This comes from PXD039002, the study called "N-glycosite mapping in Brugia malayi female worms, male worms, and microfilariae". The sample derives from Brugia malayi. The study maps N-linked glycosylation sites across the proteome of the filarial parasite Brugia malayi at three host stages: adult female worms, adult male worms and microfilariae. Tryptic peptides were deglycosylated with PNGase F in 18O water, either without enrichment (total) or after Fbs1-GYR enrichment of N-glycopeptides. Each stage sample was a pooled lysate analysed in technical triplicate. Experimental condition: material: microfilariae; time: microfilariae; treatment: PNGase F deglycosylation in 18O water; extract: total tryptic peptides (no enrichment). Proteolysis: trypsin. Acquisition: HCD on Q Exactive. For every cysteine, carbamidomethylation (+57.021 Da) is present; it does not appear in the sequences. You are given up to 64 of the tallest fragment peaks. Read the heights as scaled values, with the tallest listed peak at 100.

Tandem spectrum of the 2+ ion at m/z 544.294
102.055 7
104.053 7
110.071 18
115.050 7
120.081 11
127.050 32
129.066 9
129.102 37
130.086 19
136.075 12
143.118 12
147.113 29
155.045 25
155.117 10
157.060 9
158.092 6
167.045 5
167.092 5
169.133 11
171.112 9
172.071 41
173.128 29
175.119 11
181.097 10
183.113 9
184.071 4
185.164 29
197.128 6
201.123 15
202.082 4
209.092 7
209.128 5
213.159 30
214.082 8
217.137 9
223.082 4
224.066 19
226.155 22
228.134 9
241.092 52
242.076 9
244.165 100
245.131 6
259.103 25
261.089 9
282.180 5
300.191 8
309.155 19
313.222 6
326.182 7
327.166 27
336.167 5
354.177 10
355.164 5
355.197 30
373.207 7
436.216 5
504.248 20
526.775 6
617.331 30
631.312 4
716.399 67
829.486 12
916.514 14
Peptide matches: {"GNSIVIMEPK": 0.99}
Mods: none; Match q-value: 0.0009; Source protein: Small nuclear ribonucleoprotein G (bma-snr-7, A0A0I9N7Z1); Taxon: Brugia malayi
Peak identities: 147.113 [y1], 244.165 [y2], 373.207 [y3], 504.248 [y4], 617.331 [y5], 716.399 [y6], 829.486 [y7], 916.514 [y8], 172.071 [b2], 259.103 [b3], 129.102 [y1-H2O], 130.086 [y1-NH3], 226.155 [y2-H2O], 355.197 [y3-H2O], 155.045 [b2-NH3], 241.092 [b3-H2O], 242.076 [b3-NH3], 354.177 [b4-H2O], 355.164 [b4-NH3], 173.128 [internal-SI-CO], 183.113 [internal-SI-H2O], 184.071 [internal-NS-H2O], 185.164 [internal-IV-CO], 201.123 [internal-SI], 202.082 [internal-NS], 213.159 [internal-IV], 217.137 [internal-IM-CO], 245.131 [internal-IM], 261.089 [internal-ME], 282.180 [internal-SIV-H2O], 300.191 [internal-SIV], 102.055 [immonium E], 104.053 [immonium M]